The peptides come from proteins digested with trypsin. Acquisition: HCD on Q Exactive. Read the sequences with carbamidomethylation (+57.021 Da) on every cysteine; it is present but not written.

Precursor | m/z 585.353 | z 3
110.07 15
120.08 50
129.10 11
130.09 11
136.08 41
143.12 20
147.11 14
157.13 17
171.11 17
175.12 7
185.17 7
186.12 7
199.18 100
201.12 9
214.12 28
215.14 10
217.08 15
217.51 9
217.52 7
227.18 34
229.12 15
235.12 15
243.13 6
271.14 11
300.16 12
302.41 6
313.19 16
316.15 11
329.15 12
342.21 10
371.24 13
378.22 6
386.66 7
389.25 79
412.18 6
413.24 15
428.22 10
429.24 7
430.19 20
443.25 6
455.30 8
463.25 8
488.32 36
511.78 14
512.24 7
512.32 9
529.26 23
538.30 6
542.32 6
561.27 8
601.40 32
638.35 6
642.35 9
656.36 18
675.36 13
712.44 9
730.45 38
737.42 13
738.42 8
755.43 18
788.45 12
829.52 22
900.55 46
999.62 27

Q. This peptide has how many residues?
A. Number of residues: 15.

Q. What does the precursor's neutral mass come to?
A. Neutral mass: 1753.037 Da; formula: (m/z − 1.00728) × 3.

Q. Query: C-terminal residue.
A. K = lysine.

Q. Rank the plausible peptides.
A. ILTDVNVVAVELVK(gg)K
Match probability: 0.99
Competing matches: none found

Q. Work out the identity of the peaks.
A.
199.18,a2+
389.25,y2+
900.55,y7+
730.45,y5+
488.32,y3+
227.18,b2+
601.40,y4+
214.12,int(VN)
999.62,y8+
829.52,y6+
430.19,int(TDVN)
143.12,int(VA-CO)
656.36,b6+
755.43,b7+
171.11,int(VA)
313.19,int(VNV)
217.08,int(TD)
229.12,int(VE)
413.24,int(AVEL)
147.11,y1+
371.24,y2-H2O+
737.42,b7-H2O+
329.15,int(DVN)
300.16,int(AVE)
316.15,int(TDV)
130.09,y1-NH3+
129.10,y1-H2O+
215.14,int(LT)
342.21,int(VK(gg))
428.22,int(DVNV)
712.44,y5-H2O+
201.12,int(VE-CO)
455.30,int(LVK(gg))
429.24,int(LTDV)
186.12,int(VN-CO)
243.13,int(EL)
443.25,b4+
638.35,b6-H2O+
542.32,b5+

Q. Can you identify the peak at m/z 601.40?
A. m/z 601.40 is labelled y4+, which refers to the last 4 residues (LVKK), charge 1+.

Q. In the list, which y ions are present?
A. y1, y2, y3, y4, y5, y6, y7 and y8.

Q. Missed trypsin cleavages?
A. Missed cleavages: none.